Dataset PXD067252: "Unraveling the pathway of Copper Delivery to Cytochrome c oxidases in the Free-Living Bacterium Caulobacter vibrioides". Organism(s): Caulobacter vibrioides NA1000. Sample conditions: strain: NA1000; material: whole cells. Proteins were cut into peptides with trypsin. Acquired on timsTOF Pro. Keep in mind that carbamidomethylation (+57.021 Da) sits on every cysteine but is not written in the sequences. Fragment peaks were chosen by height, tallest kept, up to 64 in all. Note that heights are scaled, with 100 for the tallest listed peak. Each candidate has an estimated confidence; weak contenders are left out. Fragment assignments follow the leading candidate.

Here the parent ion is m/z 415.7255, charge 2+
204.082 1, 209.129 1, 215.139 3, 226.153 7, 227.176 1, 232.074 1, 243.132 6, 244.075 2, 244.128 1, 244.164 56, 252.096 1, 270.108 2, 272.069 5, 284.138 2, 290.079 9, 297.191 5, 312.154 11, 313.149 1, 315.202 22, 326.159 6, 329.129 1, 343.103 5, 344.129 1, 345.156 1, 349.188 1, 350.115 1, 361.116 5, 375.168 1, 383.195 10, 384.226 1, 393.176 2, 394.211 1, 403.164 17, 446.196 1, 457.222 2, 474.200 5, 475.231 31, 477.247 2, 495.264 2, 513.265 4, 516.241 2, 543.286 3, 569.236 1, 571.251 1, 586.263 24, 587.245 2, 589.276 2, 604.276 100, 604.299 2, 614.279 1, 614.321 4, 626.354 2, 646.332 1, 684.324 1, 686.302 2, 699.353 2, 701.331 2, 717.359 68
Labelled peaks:
y2 +PK 244.164
y3 +A 315.202
y4 +C 475.231
y5 +E 604.276
y6 +I 717.359
b2 +II 227.176
b4 +EC 516.241
y2-H2O 226.153
y3-H2O 297.191
y4-H2O 457.222
y5-H2O 586.263
y5-NH3 587.245
y6-H2O 699.353
int(IE-CO) 215.139
int(CA) 232.074
int(IE) 243.132
int(EC-H2O) 272.069
int(EC) 290.079
int(CAP) 329.129
int(ECA) 361.116
int(IEC) 403.164
int(IECA) 474.200
Suggested sequence: IIECAPK
Conf.: very high
Alternative assignments: nothing close
Chemical formula: C36H63N9O11S; Calculated monoisotopic mass: 829.4368 Da; Precursor mass error: -0.4 ppm; Explained intensity: 81%; From protein: Small ribosomal subunit protein uS17 (rpsQ, B8H4E3); Neutral mass: 829.436 Da; Order not fixed by the main ion series: P6-K7